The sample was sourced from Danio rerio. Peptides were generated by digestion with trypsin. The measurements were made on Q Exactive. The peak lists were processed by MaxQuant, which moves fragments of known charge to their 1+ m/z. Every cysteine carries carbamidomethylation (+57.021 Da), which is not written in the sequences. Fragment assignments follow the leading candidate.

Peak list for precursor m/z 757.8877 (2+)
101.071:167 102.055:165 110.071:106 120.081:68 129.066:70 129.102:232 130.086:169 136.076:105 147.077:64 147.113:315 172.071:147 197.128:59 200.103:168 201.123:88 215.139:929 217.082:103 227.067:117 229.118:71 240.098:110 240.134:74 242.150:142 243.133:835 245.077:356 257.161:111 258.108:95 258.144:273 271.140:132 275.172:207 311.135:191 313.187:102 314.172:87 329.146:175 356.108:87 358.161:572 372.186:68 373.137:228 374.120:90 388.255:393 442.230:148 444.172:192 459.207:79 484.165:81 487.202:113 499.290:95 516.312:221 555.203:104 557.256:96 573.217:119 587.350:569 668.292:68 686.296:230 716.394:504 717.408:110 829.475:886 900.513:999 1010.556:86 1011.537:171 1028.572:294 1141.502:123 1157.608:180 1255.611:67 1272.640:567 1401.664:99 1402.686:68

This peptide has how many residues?
The peptide has 13 residues.

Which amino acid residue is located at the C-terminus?
K, that is, lysine.

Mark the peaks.
m/z 147.113: y_1+ +K
m/z 275.172: y_2+ +Q
m/z 388.255: y_3+ +L
m/z 516.312: y_4+ +Q
m/z 587.350: y_5+ +A
m/z 716.394: y_6+ +E
m/z 829.475: y_7+ +L
m/z 900.513: y_8+ +A
m/z 1028.572: y_9+ +Q
m/z 1157.608: y_10+ +E
m/z 1272.640: y_11+ +D
m/z 243.133: b_2+ +IE
m/z 358.161: b_3+ +D
m/z 487.202: b_4+ +E
m/z 686.296: b_6+ +QA
m/z 129.102: y_1-H2O+
m/z 130.086: y_1-NH3+
m/z 257.161: y_2-H2O+
m/z 258.144: y_2-NH3+
m/z 499.290: y_4-NH3+
m/z 1010.556: y_9-H2O+
m/z 1011.537: y_9-NH3+
m/z 1255.611: y_11-NH3+
m/z 668.292: b_6-H2O+
m/z 215.139: a_2+
m/z 459.207: a_4+
m/z 200.103: internal-QA
m/z 217.082: internal-ED-CO
m/z 227.067: internal-ED-H2O
m/z 240.098: internal-EQ-H2O
m/z 242.150: internal-QL
m/z 245.077: internal-ED
m/z 258.108: internal-EQ
m/z 311.135: internal-EQA-H2O
m/z 313.187: internal-QAL
m/z 314.172: internal-ALE
m/z 329.146: internal-EQA
m/z 356.108: internal-EDE-H2O
m/z 373.137: internal-DEQ
m/z 374.120: internal-EDE
m/z 442.230: internal-EQAL
m/z 444.172: internal-DEQA
m/z 101.071: Q immonium
m/z 102.055: E immonium

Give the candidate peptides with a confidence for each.
1. IEDEQALEAQLQK (confidence 99%)

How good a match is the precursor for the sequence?
Referenced to the computed m/z of 757.8885, the error is -1.0 ppm.

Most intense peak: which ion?
The ion at m/z 900.513 is y_8+, corresponding to the last 8 residues (ALEAQLQK), charge 1+.

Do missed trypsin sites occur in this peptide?
Zero missed sites.